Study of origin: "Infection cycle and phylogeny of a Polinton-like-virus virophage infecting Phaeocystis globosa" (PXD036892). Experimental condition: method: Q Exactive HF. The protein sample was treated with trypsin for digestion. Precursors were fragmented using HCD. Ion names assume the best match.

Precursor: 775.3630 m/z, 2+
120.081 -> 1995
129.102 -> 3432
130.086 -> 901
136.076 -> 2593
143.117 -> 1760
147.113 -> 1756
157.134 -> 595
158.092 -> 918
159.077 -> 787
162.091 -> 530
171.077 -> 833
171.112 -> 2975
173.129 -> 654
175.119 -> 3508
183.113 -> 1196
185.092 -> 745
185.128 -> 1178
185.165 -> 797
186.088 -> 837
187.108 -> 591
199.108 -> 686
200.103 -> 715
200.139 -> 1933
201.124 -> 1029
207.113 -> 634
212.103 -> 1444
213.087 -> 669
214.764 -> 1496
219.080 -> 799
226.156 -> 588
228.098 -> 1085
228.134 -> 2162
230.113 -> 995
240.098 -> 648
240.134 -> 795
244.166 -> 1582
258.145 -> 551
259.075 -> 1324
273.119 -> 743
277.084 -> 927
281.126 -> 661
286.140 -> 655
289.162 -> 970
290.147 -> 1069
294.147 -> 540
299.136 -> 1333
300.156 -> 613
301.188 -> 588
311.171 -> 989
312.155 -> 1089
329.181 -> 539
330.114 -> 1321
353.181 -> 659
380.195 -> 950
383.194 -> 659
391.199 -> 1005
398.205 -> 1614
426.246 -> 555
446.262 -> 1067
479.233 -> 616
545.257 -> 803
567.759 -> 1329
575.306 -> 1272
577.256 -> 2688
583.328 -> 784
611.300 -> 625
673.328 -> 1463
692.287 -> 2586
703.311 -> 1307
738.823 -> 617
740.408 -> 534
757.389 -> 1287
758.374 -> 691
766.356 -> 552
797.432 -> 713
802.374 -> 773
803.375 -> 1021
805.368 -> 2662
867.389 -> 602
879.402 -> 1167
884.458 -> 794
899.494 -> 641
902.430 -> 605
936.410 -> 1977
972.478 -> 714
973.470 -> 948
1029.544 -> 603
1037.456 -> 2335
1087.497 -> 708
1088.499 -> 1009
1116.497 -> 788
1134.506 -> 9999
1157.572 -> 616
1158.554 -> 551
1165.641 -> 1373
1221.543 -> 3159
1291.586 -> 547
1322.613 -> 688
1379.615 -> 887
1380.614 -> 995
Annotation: 143.117 (a2) | 158.092 (y1-NH3) | 159.077 (internal GT) | 171.112 (b2) | 175.119 (y1) | 185.092 (internal SP) | 199.108 (internal PT) | 200.139 (a3) | 212.103 (internal AGT-H2O) | 228.134 (b3) | 230.113 (internal AGT) | 273.119 (y2-NH3) | 286.140 (internal TSP) | 290.147 (y2) | 301.188 (a4) | 311.171 (b4-H2O) | 329.181 (b4) | 398.205 (b5-H2O) | 567.759 (y10²⁺) | 577.256 (y5) | 692.287 (y6) | 766.356 (parent-H2O²⁺) | 805.368 (y7) | 936.410 (y8) | 973.470 (b10) | 1037.456 (y9) | 1116.497 (y10-H2O) | 1134.506 (y10) | 1221.543 (y11) | 1379.615 (y13) | 1380.614 (y13+i)
Peptide: VAGTSPTMIDSAEDR [99%]
Elemental formula: C62H104N18O26S | Calculated mass: 1548.7090 Da | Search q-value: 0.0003 | Protein match: carbamoyl-phosphate synthase (ammonia) (PANT1444_LOCUS1860, A0A7S0HAL3) | Residues: 189-203 | Residues the ladder does not order: V1-A2, S11-E13